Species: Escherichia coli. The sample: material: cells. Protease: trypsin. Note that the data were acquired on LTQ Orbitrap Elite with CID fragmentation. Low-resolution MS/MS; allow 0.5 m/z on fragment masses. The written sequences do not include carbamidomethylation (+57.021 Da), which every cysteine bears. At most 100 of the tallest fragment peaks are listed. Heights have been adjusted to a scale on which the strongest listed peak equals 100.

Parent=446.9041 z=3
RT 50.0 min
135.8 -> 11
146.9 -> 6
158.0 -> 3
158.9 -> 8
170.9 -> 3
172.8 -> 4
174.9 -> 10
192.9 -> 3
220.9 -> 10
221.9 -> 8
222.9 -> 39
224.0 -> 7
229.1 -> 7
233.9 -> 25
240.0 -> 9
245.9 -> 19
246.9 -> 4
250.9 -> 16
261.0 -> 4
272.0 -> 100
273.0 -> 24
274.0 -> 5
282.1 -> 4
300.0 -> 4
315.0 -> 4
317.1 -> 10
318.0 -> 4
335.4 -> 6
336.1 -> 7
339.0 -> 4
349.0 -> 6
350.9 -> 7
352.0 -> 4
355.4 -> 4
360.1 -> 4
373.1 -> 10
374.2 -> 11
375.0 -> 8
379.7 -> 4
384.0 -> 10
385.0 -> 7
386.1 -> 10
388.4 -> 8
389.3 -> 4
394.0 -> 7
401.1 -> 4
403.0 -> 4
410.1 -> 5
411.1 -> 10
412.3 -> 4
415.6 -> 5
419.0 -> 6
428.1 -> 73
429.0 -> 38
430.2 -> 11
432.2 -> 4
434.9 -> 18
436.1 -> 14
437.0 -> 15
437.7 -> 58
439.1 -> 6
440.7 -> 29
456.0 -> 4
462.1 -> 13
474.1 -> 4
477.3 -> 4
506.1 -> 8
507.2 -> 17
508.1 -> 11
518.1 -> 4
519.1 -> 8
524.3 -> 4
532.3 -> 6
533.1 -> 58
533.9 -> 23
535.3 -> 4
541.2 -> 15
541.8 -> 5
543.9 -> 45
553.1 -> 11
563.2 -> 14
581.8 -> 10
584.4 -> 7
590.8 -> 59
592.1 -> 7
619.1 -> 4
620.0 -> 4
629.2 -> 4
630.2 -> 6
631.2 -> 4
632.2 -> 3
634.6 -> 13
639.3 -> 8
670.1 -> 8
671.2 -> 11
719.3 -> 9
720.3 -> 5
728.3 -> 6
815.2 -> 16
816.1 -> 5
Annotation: 146.9 is y1, 233.9 is y2, 349.0 is y3, 462.1 is y4, 563.2 is y5, 541.2 is y9++, 590.8 is y10++, 634.6 is y11++, 158.9 is b2, 386.1 is b4, 629.2 is b6, 553.1 is b10++, 240.0 is b3-H2O
Rank 1: ASVQKDFTIDSK
Posterior probability: 99%
Could also be: none
Formula: C58H95N15O21; Calculated mass: 1337.6827 Da; Mass error: +5.8 ppm; Explained intensity: 16%; Bonds covered: 10 of 11; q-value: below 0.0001; Taxon: Escherichia coli; Measured neutral mass: 1337.690 Da